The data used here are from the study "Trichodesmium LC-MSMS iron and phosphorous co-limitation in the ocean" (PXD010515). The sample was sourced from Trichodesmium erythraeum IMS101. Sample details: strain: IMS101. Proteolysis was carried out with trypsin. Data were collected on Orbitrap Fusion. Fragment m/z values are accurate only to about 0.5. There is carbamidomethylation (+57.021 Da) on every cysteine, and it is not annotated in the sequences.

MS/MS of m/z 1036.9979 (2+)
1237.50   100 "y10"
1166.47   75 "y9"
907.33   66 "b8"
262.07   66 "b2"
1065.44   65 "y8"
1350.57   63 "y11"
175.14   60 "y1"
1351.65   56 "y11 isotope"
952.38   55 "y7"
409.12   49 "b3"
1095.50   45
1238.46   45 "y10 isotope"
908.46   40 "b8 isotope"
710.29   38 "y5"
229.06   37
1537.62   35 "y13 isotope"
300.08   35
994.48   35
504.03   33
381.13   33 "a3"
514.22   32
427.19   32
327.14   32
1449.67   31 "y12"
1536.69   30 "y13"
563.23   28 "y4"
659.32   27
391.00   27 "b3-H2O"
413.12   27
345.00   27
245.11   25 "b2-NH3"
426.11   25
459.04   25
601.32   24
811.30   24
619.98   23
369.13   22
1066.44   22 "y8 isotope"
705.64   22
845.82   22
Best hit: M(+15.99)NFQSVIATLNQFWSDR
ID confidence: near certain
Alternatives: n/a
PTMs: oxidation on M1
Elemental formula: C92H137N25O28S
Theoretical neutral mass: 2071.9786 Da
Matched intensity: 65%
Protein: Glycine--tRNA ligase alpha subunit (glyQ, Q10XW9)
Protein's organism: Trichodesmium erythraeum
Residues the ladder does not order: M1-N2, N11-Q12, W14-D16